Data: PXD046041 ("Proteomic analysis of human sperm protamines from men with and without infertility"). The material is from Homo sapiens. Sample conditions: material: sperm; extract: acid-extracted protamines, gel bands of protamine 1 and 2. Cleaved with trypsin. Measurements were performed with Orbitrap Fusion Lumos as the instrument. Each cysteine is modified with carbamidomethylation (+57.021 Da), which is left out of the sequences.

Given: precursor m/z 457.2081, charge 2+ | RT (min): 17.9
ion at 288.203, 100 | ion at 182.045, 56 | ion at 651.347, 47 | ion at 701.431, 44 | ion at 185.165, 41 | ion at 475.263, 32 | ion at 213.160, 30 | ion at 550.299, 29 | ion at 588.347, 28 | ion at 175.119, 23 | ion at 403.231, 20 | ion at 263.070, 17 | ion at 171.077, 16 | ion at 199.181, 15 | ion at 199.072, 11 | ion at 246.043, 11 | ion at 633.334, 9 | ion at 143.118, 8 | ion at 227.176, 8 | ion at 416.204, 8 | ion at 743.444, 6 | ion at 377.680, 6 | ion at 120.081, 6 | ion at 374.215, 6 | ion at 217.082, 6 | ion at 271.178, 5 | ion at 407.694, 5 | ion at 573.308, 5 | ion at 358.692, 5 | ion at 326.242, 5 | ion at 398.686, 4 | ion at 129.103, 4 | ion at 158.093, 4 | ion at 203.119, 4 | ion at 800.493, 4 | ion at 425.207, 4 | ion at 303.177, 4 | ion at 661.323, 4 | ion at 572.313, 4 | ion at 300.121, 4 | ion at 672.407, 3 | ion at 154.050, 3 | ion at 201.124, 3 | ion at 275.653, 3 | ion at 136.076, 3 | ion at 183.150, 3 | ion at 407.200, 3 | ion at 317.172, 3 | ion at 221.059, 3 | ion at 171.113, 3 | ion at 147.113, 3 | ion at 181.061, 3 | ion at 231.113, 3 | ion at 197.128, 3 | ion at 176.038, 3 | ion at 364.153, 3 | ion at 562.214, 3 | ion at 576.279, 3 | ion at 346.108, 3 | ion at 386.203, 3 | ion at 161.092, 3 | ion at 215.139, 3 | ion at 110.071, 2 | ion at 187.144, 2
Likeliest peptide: DM(+15.99)TFDLR
Certainty: secure
PTMs: oxidation on M2
Molecular formula: C38H60N10O14S
Monoisotopic mass: 912.4011 Da
Mass error: +0.6 ppm
Matched intensity: 41%
Stretches of unproven order: D1-M2
Peaks accounted for:
288.203: y2
651.347: y5
550.299: y4
175.119: y1
403.231: y3
263.070: b2
199.072: b2-64
633.334: y5-18
120.081: imm(F)
271.178: y2-17
158.093: y1-17
425.207: p-64(2+)
300.121: b3-64
275.653: y4(2+)
317.172: y5-18(2+)
364.153: int TFD
562.214: b5-64
346.108: b3-18
386.203: y3-17